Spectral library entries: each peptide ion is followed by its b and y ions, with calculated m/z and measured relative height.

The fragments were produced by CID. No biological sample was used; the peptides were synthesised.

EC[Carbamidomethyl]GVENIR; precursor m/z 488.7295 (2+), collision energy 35
```text
{"mz": 175.119, "int": 9} <y1>
{"mz": 288.203, "int": 12} <y2>
{"mz": 290.081, "int": 5} <b2>
{"mz": 315.682, "int": 1} <y5++>
{"mz": 344.193, "int": 1} <y6++>
{"mz": 347.102, "int": 1} <b3>
{"mz": 402.246, "int": 29} <y3>
{"mz": 424.208, "int": 3} <y7++>
{"mz": 446.170, "int": 3} <b4>
{"mz": 531.289, "int": 100} <y4>
{"mz": 575.213, "int": 1} <b5>
{"mz": 630.357, "int": 6} <y5>
{"mz": 687.378, "int": 31} <y6>
{"mz": 689.256, "int": 1} <b6>
{"mz": 802.340, "int": 1} <b7>
{"mz": 847.409, "int": 1} <y7>
```

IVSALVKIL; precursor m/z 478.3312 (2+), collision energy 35
```text
{"mz": 213.160, "int": 35} <b2>
{"mz": 245.186, "int": 14} <y2>
{"mz": 293.220, "int": 1} <y5++>
{"mz": 300.192, "int": 7} <b3>
{"mz": 356.242, "int": 4} <b7++>
{"mz": 371.229, "int": 19} <b4>
{"mz": 372.255, "int": 8} <y7++>
{"mz": 373.281, "int": 15} <y3>
{"mz": 412.784, "int": 47} <b8++>
{"mz": 421.789, "int": 24} <y8++>
{"mz": 472.349, "int": 25} <y4>
{"mz": 484.313, "int": 6} <b5>
{"mz": 583.381, "int": 14} <b6>
{"mz": 585.433, "int": 50} <y5>
{"mz": 656.471, "int": 10} <y6>
{"mz": 711.476, "int": 18} <b7>
{"mz": 743.503, "int": 100} <y7>
{"mz": 824.560, "int": 52} <b8>
{"mz": 842.571, "int": 7} <y8>
```

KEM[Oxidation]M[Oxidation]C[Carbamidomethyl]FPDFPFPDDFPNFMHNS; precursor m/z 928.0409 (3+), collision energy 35
```text
{"mz": 318.134, "int": 1} <y5++>
{"mz": 357.152, "int": 3} <y3>
{"mz": 375.155, "int": 1} <y6++>
{"mz": 405.180, "int": 1} <b3>
{"mz": 423.682, "int": 3} <y7++>
{"mz": 430.161, "int": 3} <b6++>
{"mz": 488.192, "int": 6} <y4>
{"mz": 497.216, "int": 4} <y8++>
{"mz": 536.201, "int": 3} <b8++>
{"mz": 552.216, "int": 5} <b4>
{"mz": 554.729, "int": 4} <y9++>
{"mz": 609.735, "int": 11} <b9++>
{"mz": 612.243, "int": 5} <y10++>
{"mz": 635.261, "int": 5} <y5>
{"mz": 658.261, "int": 9} <b10++>
{"mz": 660.769, "int": 99} <y11++>
{"mz": 712.246, "int": 7} <b5>
{"mz": 731.796, "int": 22} <b11++>
{"mz": 734.304, "int": 6} <y12++>
{"mz": 749.304, "int": 8} <y6>
{"mz": 780.322, "int": 7} <b12++>
{"mz": 782.830, "int": 100} <y13++>
{"mz": 837.836, "int": 8} <b13++>
{"mz": 846.356, "int": 51} <y7>
{"mz": 856.364, "int": 40} <y14++>
{"mz": 859.315, "int": 31} <b6>
{"mz": 895.349, "int": 16} <b14++>
{"mz": 956.367, "int": 5} <b7>
{"mz": 962.404, "int": 43} <y16++>
{"mz": 968.883, "int": 26} <b15++>
{"mz": 993.425, "int": 19} <y8>
{"mz": 1017.410, "int": 4} <b16++>
{"mz": 1035.938, "int": 4} <y17++>
{"mz": 1071.394, "int": 18} <b8>
{"mz": 1074.431, "int": 7} <b17++>
{"mz": 1108.452, "int": 9} <y9>
{"mz": 1115.953, "int": 4} <y18++>
{"mz": 1147.965, "int": 3} <b18++>
{"mz": 1189.471, "int": 2} <y19++>
{"mz": 1213.485, "int": 4} <b19++>
{"mz": 1218.463, "int": 42} <b9>
{"mz": 1223.479, "int": 7} <y10>
{"mz": 1262.989, "int": 3} <y20++>
{"mz": 1315.516, "int": 2} <b10>
{"mz": 1320.531, "int": 53} <y11>
{"mz": 1327.510, "int": 1} <y21++>
{"mz": 1462.584, "int": 21} <b11>
{"mz": 1467.600, "int": 5} <y12>
{"mz": 1559.637, "int": 1} <b12>
{"mz": 1564.653, "int": 8} <y13>
{"mz": 1674.664, "int": 1} <b13>
{"mz": 1711.721, "int": 1} <y14>
{"mz": 1789.691, "int": 1} <b14>
{"mz": 1826.748, "int": 1} <y15>
{"mz": 1923.801, "int": 1} <y16>
{"mz": 1936.759, "int": 1} <b15>
```

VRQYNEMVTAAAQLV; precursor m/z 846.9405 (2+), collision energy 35
```text
{"mz": 256.177, "int": 1} <b2>
{"mz": 359.229, "int": 4} <y3>
{"mz": 384.235, "int": 3} <b3>
{"mz": 430.266, "int": 4} <y4>
{"mz": 461.216, "int": 1} <b7++>
{"mz": 501.303, "int": 5} <y5>
{"mz": 510.750, "int": 1} <b8++>
{"mz": 547.299, "int": 2} <b4>
{"mz": 561.274, "int": 2} <b9++>
{"mz": 572.340, "int": 4} <y6>
{"mz": 596.793, "int": 4} <b10++>
{"mz": 632.311, "int": 19} <b11++>
{"mz": 661.342, "int": 3} <b5>
{"mz": 667.830, "int": 15} <b12++>
{"mz": 673.388, "int": 23} <y7>
{"mz": 731.859, "int": 28} <b13++>
{"mz": 772.456, "int": 5} <y8>
{"mz": 788.401, "int": 100} <b14++>
{"mz": 790.384, "int": 11} <b6>
{"mz": 797.406, "int": 9} <y14++>
{"mz": 903.497, "int": 1} <y9>
{"mz": 921.425, "int": 7} <b7>
{"mz": 1020.493, "int": 26} <b8>
{"mz": 1032.539, "int": 1} <y10>
{"mz": 1121.541, "int": 11} <b9>
{"mz": 1146.582, "int": 1} <y11>
{"mz": 1192.578, "int": 20} <b10>
{"mz": 1263.615, "int": 18} <b11>
{"mz": 1309.646, "int": 1} <y12>
{"mz": 1334.652, "int": 13} <b12>
{"mz": 1437.704, "int": 1} <y13>
{"mz": 1462.711, "int": 2} <b13>
```

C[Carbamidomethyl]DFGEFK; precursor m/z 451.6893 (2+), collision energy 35
```text
{"mz": 147.113, "int": 7} <y1>
{"mz": 276.065, "int": 45} <b2>
{"mz": 294.181, "int": 92} <y2>
{"mz": 314.160, "int": 7} <y5++>
{"mz": 371.674, "int": 1} <y6++>
{"mz": 423.133, "int": 36} <b3>
{"mz": 423.224, "int": 36} <y3>
{"mz": 480.155, "int": 53} <b4>
{"mz": 480.245, "int": 53} <y4>
{"mz": 609.197, "int": 48} <b5>
{"mz": 627.314, "int": 100} <y5>
{"mz": 742.341, "int": 14} <y6>
{"mz": 756.266, "int": 9} <b6>
```

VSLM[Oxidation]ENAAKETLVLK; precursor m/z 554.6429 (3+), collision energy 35
```text
{"mz": 180.136, "int": 1} <y3++>
{"mz": 187.108, "int": 4} <b2>
{"mz": 260.197, "int": 1} <y2>
{"mz": 287.202, "int": 1} <y5++>
{"mz": 300.192, "int": 1} <b3>
{"mz": 351.723, "int": 1} <y6++>
{"mz": 359.265, "int": 1} <y3>
{"mz": 415.771, "int": 1} <y7++>
{"mz": 447.227, "int": 2} <b4>
{"mz": 451.289, "int": 1} <y8++>
{"mz": 472.349, "int": 2} <y4>
{"mz": 480.745, "int": 1} <b9++>
{"mz": 486.808, "int": 3} <y9++>
{"mz": 543.830, "int": 8} <y10++>
{"mz": 545.266, "int": 2} <b10++>
{"mz": 573.397, "int": 2} <y5>
{"mz": 576.270, "int": 1} <b5>
{"mz": 595.790, "int": 1} <b11++>
{"mz": 608.351, "int": 7} <y11++>
{"mz": 652.332, "int": 2} <b12++>
{"mz": 681.869, "int": 42} <y12++>
{"mz": 690.313, "int": 1} <b6>
{"mz": 701.866, "int": 5} <b13++>
{"mz": 702.440, "int": 5} <y6>
{"mz": 738.411, "int": 100} <y13++>
{"mz": 758.408, "int": 2} <b14++>
{"mz": 761.350, "int": 1} <b7>
{"mz": 781.927, "int": 92} <y14++>
{"mz": 830.535, "int": 1} <y7>
{"mz": 832.387, "int": 1} <b8>
{"mz": 901.572, "int": 1} <y8>
{"mz": 960.482, "int": 1} <b9>
{"mz": 972.609, "int": 1} <y9>
{"mz": 1086.652, "int": 1} <y10>
{"mz": 1089.525, "int": 1} <b10>
{"mz": 1190.572, "int": 1} <b11>
{"mz": 1215.694, "int": 1} <y11>
{"mz": 1303.656, "int": 1} <b12>
{"mz": 1402.725, "int": 1} <b13>
```

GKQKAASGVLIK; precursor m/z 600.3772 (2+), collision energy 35
```text
{"mz": 186.124, "int": 12} <b2>
{"mz": 260.197, "int": 13} <y2>
{"mz": 314.182, "int": 21} <b3>
{"mz": 336.195, "int": 1} <b7++>
{"mz": 344.224, "int": 3} <y7++>
{"mz": 373.281, "int": 22} <y3>
{"mz": 379.742, "int": 1} <y8++>
{"mz": 414.240, "int": 4} <b9++>
{"mz": 442.277, "int": 20} <b4>
{"mz": 443.790, "int": 9} <y9++>
{"mz": 470.782, "int": 28} <b10++>
{"mz": 472.349, "int": 10} <y4>
{"mz": 507.819, "int": 20} <y10++>
{"mz": 513.314, "int": 26} <b5>
{"mz": 527.324, "int": 32} <b11++>
{"mz": 529.371, "int": 19} <y5>
{"mz": 584.352, "int": 25} <b6>
{"mz": 616.403, "int": 25} <y6>
{"mz": 671.383, "int": 10} <b7>
{"mz": 687.440, "int": 57} <y7>
{"mz": 728.405, "int": 4} <b8>
{"mz": 758.477, "int": 100} <y8>
{"mz": 827.473, "int": 26} <b9>
{"mz": 886.572, "int": 73} <y9>
{"mz": 940.557, "int": 41} <b10>
{"mz": 1014.631, "int": 24} <y10>
{"mz": 1053.641, "int": 39} <b11>
```

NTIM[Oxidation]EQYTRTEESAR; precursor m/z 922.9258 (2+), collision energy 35
```text
{"mz": 329.182, "int": 15} <b3>
{"mz": 333.188, "int": 51} <y3>
{"mz": 424.715, "int": 19} <y7++>
{"mz": 462.231, "int": 68} <y4>
{"mz": 475.239, "int": 23} <y8++>
{"mz": 476.217, "int": 12} <b4>
{"mz": 556.770, "int": 38} <y9++>
{"mz": 577.269, "int": 9} <b9++>
{"mz": 591.273, "int": 27} <y5>
{"mz": 605.260, "int": 9} <b5>
{"mz": 620.799, "int": 72} <y10++>
{"mz": 627.793, "int": 6} <b10++>
{"mz": 685.321, "int": 12} <y11++>
{"mz": 692.314, "int": 20} <b11++>
{"mz": 692.321, "int": 20} <y6>
{"mz": 756.835, "int": 17} <b12++>
{"mz": 758.838, "int": 70} <y12++>
{"mz": 800.351, "int": 4} <b13++>
{"mz": 815.380, "int": 30} <y13++>
{"mz": 848.422, "int": 100} <y7>
{"mz": 865.904, "int": 21} <y14++>
{"mz": 896.382, "int": 3} <b7>
{"mz": 1112.533, "int": 13} <y9>
{"mz": 1240.592, "int": 2} <y10>
{"mz": 1383.621, "int": 33} <b11>
{"mz": 1512.663, "int": 40} <b12>
{"mz": 1670.733, "int": 22} <b14>
```

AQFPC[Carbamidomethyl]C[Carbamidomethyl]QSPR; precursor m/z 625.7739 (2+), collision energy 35
```text
{"mz": 175.119, "int": 1} <y1>
{"mz": 200.103, "int": 13} <b2>
{"mz": 272.172, "int": 6} <y2>
{"mz": 324.150, "int": 1} <y5++>
{"mz": 347.171, "int": 24} <b3>
{"mz": 359.204, "int": 6} <y3>
{"mz": 404.165, "int": 1} <y6++>
{"mz": 444.224, "int": 2} <b4>
{"mz": 452.692, "int": 26} <y7++>
{"mz": 487.262, "int": 3} <y4>
{"mz": 526.226, "int": 100} <y8++>
{"mz": 590.255, "int": 8} <y9++>
{"mz": 604.255, "int": 7} <b5>
{"mz": 647.293, "int": 3} <y5>
{"mz": 764.285, "int": 1} <b6>
{"mz": 807.324, "int": 3} <y6>
{"mz": 892.344, "int": 5} <b7>
{"mz": 904.376, "int": 100} <y7>
{"mz": 979.376, "int": 5} <b8>
{"mz": 1051.445, "int": 30} <y8>
{"mz": 1076.429, "int": 2} <b9>
```

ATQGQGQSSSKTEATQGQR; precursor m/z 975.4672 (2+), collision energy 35
```text
{"mz": 360.199, "int": 22} <y3>
{"mz": 486.231, "int": 9} <b5>
{"mz": 488.258, "int": 17} <y4>
{"mz": 543.252, "int": 4} <b6>
{"mz": 589.305, "int": 19} <y5>
{"mz": 645.800, "int": 5} <b13++>
{"mz": 660.342, "int": 30} <y6>
{"mz": 671.311, "int": 3} <b7>
{"mz": 732.856, "int": 5} <y14++>
{"mz": 758.343, "int": 5} <b8>
{"mz": 789.385, "int": 42} <y7>
{"mz": 845.375, "int": 22} <b9>
{"mz": 888.411, "int": 4} <b18++>
{"mz": 889.425, "int": 12} <y17++>
{"mz": 890.433, "int": 100} <y8>
{"mz": 932.407, "int": 14} <b10>
{"mz": 1018.528, "int": 25} <y9>
{"mz": 1060.502, "int": 4} <b11>
{"mz": 1105.560, "int": 40} <y10>
{"mz": 1161.549, "int": 6} <b12>
{"mz": 1192.592, "int": 26} <y11>
{"mz": 1279.624, "int": 69} <y12>
{"mz": 1290.592, "int": 21} <b13>
{"mz": 1361.629, "int": 32} <b14>
{"mz": 1407.682, "int": 9} <y13>
{"mz": 1464.704, "int": 41} <y14>
{"mz": 1590.735, "int": 13} <b16>
{"mz": 1647.757, "int": 5} <b17>
{"mz": 1649.784, "int": 12} <y16>
{"mz": 1775.815, "int": 5} <b18>
```

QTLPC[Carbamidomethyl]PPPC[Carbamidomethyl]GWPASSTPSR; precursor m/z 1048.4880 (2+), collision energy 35
```text
{"mz": 343.198, "int": 1} <b3>
{"mz": 359.204, "int": 4} <y3>
{"mz": 440.250, "int": 2} <b4>
{"mz": 460.251, "int": 2} <y4>
{"mz": 494.746, "int": 1} <y9++>
{"mz": 547.283, "int": 2} <y5>
{"mz": 600.281, "int": 7} <b5>
{"mz": 603.272, "int": 1} <y11++>
{"mz": 634.315, "int": 5} <y6>
{"mz": 651.798, "int": 2} <y12++>
{"mz": 697.334, "int": 1} <b6>
{"mz": 700.325, "int": 3} <y13++>
{"mz": 705.353, "int": 1} <y7>
{"mz": 748.851, "int": 85} <y14++>
{"mz": 794.387, "int": 1} <b7>
{"mz": 802.405, "int": 34} <y8>
{"mz": 828.867, "int": 2} <y15++>
{"mz": 877.393, "int": 100} <y16++>
{"mz": 891.439, "int": 1} <b8>
{"mz": 933.935, "int": 23} <y17++>
{"mz": 984.459, "int": 4} <y18++>
{"mz": 988.485, "int": 4} <y9>
{"mz": 1051.470, "int": 1} <b9>
{"mz": 1108.491, "int": 1} <b10>
{"mz": 1205.537, "int": 1} <y11>
{"mz": 1294.571, "int": 10} <b11>
{"mz": 1302.590, "int": 6} <y12>
{"mz": 1399.642, "int": 7} <y13>
{"mz": 1462.661, "int": 1} <b13>
{"mz": 1496.695, "int": 46} <y14>
{"mz": 1549.693, "int": 1} <b14>
{"mz": 1636.725, "int": 1} <b15>
{"mz": 1656.726, "int": 1} <y15>
{"mz": 1737.772, "int": 3} <b16>
{"mz": 1753.778, "int": 10} <y16>
{"mz": 1834.825, "int": 1} <b17>
{"mz": 1866.863, "int": 1} <y17>
{"mz": 1921.857, "int": 1} <b18>
```

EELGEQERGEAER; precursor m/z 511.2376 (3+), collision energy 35
```text
{"mz": 175.119, "int": 1} <y1>
{"mz": 188.103, "int": 1} <y3++>
{"mz": 252.624, "int": 1} <y4++>
{"mz": 259.092, "int": 2} <b2>
{"mz": 281.135, "int": 1} <y5++>
{"mz": 304.162, "int": 2} <y2>
{"mz": 359.186, "int": 19} <y6++>
{"mz": 372.177, "int": 1} <b3>
{"mz": 375.199, "int": 8} <y3>
{"mz": 423.707, "int": 29} <y7++>
{"mz": 429.198, "int": 1} <b4>
{"mz": 486.225, "int": 1} <b8++>
{"mz": 487.736, "int": 71} <y8++>
{"mz": 504.241, "int": 4} <y4>
{"mz": 552.257, "int": 20} <y9++>
{"mz": 558.241, "int": 1} <b5>
{"mz": 561.263, "int": 10} <y5>
{"mz": 579.257, "int": 1} <b10++>
{"mz": 580.768, "int": 100} <y10++>
{"mz": 614.776, "int": 1} <b11++>
{"mz": 637.310, "int": 22} <y11++>
{"mz": 679.297, "int": 1} <b12++>
{"mz": 686.299, "int": 1} <b6>
{"mz": 717.364, "int": 1} <y6>
{"mz": 815.342, "int": 1} <b7>
{"mz": 846.406, "int": 1} <y7>
```

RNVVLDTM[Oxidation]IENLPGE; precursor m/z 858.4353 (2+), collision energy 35
```text
{"mz": 271.151, "int": 1} <b2>
{"mz": 302.135, "int": 36} <y3>
{"mz": 370.220, "int": 1} <b3>
{"mz": 415.219, "int": 4} <y4>
{"mz": 469.288, "int": 6} <b4>
{"mz": 473.245, "int": 1} <b8++>
{"mz": 529.262, "int": 2} <y5>
{"mz": 582.372, "int": 8} <b5>
{"mz": 594.308, "int": 1} <b10++>
{"mz": 651.330, "int": 4} <b11++>
{"mz": 658.304, "int": 4} <y6>
{"mz": 697.399, "int": 8} <b6>
{"mz": 707.872, "int": 40} <b12++>
{"mz": 756.398, "int": 3} <b13++>
{"mz": 771.388, "int": 3} <y7>
{"mz": 784.909, "int": 5} <b14++>
{"mz": 798.447, "int": 3} <b7>
{"mz": 918.424, "int": 1} <y8>
{"mz": 945.482, "int": 6} <b8>
{"mz": 1019.471, "int": 4} <y9>
{"mz": 1058.566, "int": 11} <b9>
{"mz": 1134.498, "int": 2} <y10>
{"mz": 1187.609, "int": 9} <b10>
{"mz": 1247.582, "int": 4} <y11>
{"mz": 1301.652, "int": 8} <b11>
{"mz": 1346.651, "int": 1} <y12>
{"mz": 1414.736, "int": 100} <b12>
{"mz": 1445.719, "int": 1} <y13>
{"mz": 1511.789, "int": 1} <b13>
{"mz": 1568.810, "int": 1} <b14>
```

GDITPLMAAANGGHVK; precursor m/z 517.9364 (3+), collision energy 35
```text
{"mz": 147.113, "int": 1} <y1>
{"mz": 173.056, "int": 6} <b2>
{"mz": 192.124, "int": 1} <y3++>
{"mz": 220.634, "int": 1} <y4++>
{"mz": 246.181, "int": 1} <y2>
{"mz": 249.145, "int": 1} <y5++>
{"mz": 286.140, "int": 10} <b3>
{"mz": 306.167, "int": 1} <y6++>
{"mz": 377.204, "int": 1} <y8++>
{"mz": 383.240, "int": 1} <y3>
{"mz": 387.187, "int": 14} <b4>
{"mz": 412.722, "int": 1} <y9++>
{"mz": 440.262, "int": 1} <y4>
{"mz": 478.243, "int": 1} <y10++>
{"mz": 497.283, "int": 4} <y5>
{"mz": 534.785, "int": 1} <y11++>
{"mz": 611.326, "int": 3} <y6>
{"mz": 633.835, "int": 86} <y13++>
{"mz": 682.363, "int": 2} <y7>
{"mz": 690.377, "int": 100} <y14++>
{"mz": 703.348, "int": 1} <b15++>
{"mz": 728.365, "int": 1} <b7>
{"mz": 753.400, "int": 1} <y8>
{"mz": 799.402, "int": 1} <b8>
{"mz": 824.437, "int": 1} <y9>
{"mz": 870.439, "int": 1} <b9>
{"mz": 941.476, "int": 1} <b10>
{"mz": 955.478, "int": 1} <y10>
{"mz": 1306.621, "int": 1} <b14>
```